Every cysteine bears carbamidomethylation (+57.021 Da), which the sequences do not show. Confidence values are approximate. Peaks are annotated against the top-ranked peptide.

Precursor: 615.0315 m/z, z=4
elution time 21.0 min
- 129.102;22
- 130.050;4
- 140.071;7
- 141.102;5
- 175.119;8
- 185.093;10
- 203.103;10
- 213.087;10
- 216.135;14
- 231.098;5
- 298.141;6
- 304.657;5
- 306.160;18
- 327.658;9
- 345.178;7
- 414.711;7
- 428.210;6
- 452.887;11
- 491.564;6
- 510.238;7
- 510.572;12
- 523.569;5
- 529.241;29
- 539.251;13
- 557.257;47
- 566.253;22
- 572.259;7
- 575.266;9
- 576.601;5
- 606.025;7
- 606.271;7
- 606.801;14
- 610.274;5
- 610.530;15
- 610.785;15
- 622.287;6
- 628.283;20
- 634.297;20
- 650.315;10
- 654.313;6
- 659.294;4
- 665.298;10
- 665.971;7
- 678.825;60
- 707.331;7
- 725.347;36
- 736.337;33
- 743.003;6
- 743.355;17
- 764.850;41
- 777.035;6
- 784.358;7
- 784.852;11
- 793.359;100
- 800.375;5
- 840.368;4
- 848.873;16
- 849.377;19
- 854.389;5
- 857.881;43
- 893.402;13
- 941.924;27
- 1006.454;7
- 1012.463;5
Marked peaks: y1 175.119 | y2 306.160 | y5 634.297 | y10++ 606.801 | y11++ 650.315 | y12++ 678.825 | y12+++ 452.887 | y13++ 736.337 | y14++ 764.850 | y14+++ 510.238 | y15++ 793.359 | y15+++ 529.241 | y16++ 857.881 | y16+++ 572.259 | y17++ 893.402 | y18++ 941.924 | y18+++ 628.283 | y19++ 1006.454 | y21+++ 743.003 | b2 231.098 | b5 575.266 | b7 743.355 | y15-H2O++ 784.358 | y15-NH3++ 784.852 | y16-H2O++ 848.873 | y16-NH3++ 849.377 | b2-H2O 213.087 | b4-H2O 428.210 | b5-H2O 557.257 | b6-H2O 654.313 | b6-H2O++ 327.658 | b7-H2O 725.347 | b8-H2O 854.389 | a2 203.103 | precursor-H2O++++ 610.530 | int(SK) 216.135 | int(EPA) 298.141 | int(SKE) 345.178 | y14+++ isotope 510.572 | precursor-H2O++++ isotope 610.785
Candidates:
1) ETSKEPAEGGDGSHRLGDAQEMR, probability 0.99
Mods: none
Calculated monoisotopic mass: 2456.0986 Da
Error: -0.7 ppm
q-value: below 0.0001
Source protein: Synaptic vesicle membrane protein VAT-1 homolog-like (Vat1l, Q80TB8)
Position in protein: 19-41
Species: Mus musculus
Residues the ladder does not order: E1-T2, S3-K4, H14-D18, A19-E21

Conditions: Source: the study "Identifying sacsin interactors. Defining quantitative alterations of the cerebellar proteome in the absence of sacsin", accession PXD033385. The study's record names Homo sapiens and Mus musculus. Protein digestion was performed with trypsin. MS2 fragmentation method: HCD.